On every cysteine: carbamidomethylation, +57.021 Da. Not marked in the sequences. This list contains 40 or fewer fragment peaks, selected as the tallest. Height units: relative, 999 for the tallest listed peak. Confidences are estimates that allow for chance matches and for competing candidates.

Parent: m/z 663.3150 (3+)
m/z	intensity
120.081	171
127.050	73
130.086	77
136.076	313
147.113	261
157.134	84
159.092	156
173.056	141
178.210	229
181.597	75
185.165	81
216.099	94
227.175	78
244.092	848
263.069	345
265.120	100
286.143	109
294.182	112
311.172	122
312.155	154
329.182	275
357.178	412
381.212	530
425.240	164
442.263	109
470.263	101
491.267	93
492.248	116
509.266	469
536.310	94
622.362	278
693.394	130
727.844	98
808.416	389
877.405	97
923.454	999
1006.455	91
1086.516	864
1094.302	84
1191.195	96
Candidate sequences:
1. GDALLGLDM(ox)YDDAIQSFK (confident, 99%)
Chemical formula: C87H134N20O31S; Precursor error: -0.6 ppm; Explained intensity: 79%; Backbone bonds with an ion: 13 of 17; Protein: DnaJ homolog subfamily C member 3 (LOC113493013, A0A7E5VE52); Species: Trichoplusia ni; Observed mass: 1986.923 Da; Order not shown by the fragments: G1-D2, G6-M9
Interpreted peaks:
- immonium F, 120.08
- y1-NH3, 130.09
- immonium Y, 136.08
- y1, 147.11
- b2, 173.06
- a3, 216.10
- internal LL, 227.18
- b3, 244.09
- internal DM(ox), 263.07
- y2, 294.18
- a4, 329.18
- b4, 357.18
- y3, 381.21
- a5, 442.26
- b5, 470.26
- y4-H2O, 491.27
- y4-NH3, 492.25
- y4, 509.27
- y5, 622.36
- y6, 693.39
- y7, 808.42
- y8, 923.45
- y9, 1086.52

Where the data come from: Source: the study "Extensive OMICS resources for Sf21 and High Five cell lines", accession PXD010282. The study's record names Spodoptera frugiperda and Trichoplusia ni. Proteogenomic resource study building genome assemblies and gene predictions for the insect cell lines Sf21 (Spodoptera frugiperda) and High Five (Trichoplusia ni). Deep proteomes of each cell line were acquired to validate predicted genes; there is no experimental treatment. For digestion, trypsin was used. Where isotope peaks gave a fragment's charge, it was converted to its singly charged m/z.